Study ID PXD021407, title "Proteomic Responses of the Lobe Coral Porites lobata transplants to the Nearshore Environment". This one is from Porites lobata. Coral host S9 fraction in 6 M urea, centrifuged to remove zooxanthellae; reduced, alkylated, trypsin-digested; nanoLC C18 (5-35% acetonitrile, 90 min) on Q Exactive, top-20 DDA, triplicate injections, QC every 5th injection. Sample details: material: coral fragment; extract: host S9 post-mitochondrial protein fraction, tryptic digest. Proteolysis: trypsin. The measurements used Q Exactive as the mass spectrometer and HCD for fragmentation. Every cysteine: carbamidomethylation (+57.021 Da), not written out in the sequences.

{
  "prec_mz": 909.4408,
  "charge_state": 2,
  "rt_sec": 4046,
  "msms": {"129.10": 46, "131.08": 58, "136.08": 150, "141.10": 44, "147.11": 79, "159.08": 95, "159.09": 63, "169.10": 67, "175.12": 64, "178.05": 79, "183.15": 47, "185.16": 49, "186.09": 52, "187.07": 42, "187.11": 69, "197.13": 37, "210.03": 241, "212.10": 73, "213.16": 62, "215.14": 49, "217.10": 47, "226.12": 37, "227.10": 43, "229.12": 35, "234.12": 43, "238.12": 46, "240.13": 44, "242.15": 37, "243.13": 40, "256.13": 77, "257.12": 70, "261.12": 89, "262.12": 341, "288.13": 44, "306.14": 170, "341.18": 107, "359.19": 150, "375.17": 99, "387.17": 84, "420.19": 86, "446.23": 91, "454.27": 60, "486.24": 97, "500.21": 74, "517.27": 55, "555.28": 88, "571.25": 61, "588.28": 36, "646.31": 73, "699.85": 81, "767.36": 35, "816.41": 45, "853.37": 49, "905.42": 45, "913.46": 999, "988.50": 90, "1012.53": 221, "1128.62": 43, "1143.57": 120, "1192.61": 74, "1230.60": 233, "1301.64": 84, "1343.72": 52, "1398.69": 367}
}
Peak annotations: 913.46 -> y9; 1398.69 -> y14; 262.12 -> internal FN; 1230.60 -> y12; 1012.53 -> y10; 306.14 -> b3; 359.19 -> y3; 1143.57 -> y11; 341.18 -> y3-H2O; 486.24 -> internal PASMV; 159.08 -> b2; 446.23 -> y4; 555.28 -> internal PGIEAS; 420.19 -> b4; 387.17 -> internal PASM; 699.85 -> y14++; 147.11 -> y1; 256.13 -> internal PAS; 500.21 -> b5-NH3; 646.31 -> y6; 212.10 -> internal NP; 169.10 -> internal PA; 571.25 -> b6-NH3; 131.08 -> a2; 517.27 -> y5; 215.14 -> internal IE-CO; 129.10 -> y1-H2O; 238.12 -> internal PAS-H2O; 816.41 -> y8; 905.42 -> b9; 288.13 -> b3-H2O; 141.10 -> internal PA-CO; 234.12 -> internal FN-CO; 243.13 -> internal IE; 197.13 -> internal VP; 588.28 -> b6
First choice: SAFNPASMVPGIEASPDK, 0.99
Elemental formula: C79H124N20O27S; Theoretical neutral mass: 1816.8665 Da; Intensity explained: 70%; Bond coverage: 13 of 17; Measured neutral mass: 1816.867 Da; Order not fixed by the main ion series: S1-A2, P5-A6, G11-I12, P16-D17